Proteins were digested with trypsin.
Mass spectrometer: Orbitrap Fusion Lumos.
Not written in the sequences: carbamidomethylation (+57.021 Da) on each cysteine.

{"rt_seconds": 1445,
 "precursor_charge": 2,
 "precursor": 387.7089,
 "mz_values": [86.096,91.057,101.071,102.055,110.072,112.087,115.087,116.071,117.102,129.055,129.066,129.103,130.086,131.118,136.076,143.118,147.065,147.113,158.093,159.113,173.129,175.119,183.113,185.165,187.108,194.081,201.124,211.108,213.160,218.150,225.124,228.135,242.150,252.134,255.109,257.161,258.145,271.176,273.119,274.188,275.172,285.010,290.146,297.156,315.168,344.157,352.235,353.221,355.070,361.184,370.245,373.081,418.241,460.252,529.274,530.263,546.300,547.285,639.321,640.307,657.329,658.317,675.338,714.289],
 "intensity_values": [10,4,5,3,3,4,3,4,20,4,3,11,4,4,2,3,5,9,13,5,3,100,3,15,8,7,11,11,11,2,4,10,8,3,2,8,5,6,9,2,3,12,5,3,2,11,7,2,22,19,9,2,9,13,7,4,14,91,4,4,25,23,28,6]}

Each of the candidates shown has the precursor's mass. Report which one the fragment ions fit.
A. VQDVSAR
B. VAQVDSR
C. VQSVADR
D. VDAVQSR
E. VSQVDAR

C, sequence VQSVADR. Matching the b and y ions to the spectrum gives 4 for A, 2 for B, 8 for C, 2 for D and 6 for E.

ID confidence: 98%
Identified fragments:
imm Q 101.071
imm R-NH3 112.087
y1-NH3 158.093
SV-CO internal 159.113
y1 175.119
SV internal 187.108
b2-NH3 211.108
b2 228.135
SVA internal 258.145
y2-NH3 273.119
y2 290.146
b3-H2O 297.156
b3 315.168
y3-NH3 344.157
y3 361.184
y4 460.252
y5-H2O 529.274
y5-NH3 530.263
y5 547.285
y6-H2O 657.329
y6-NH3 658.317
y6 675.338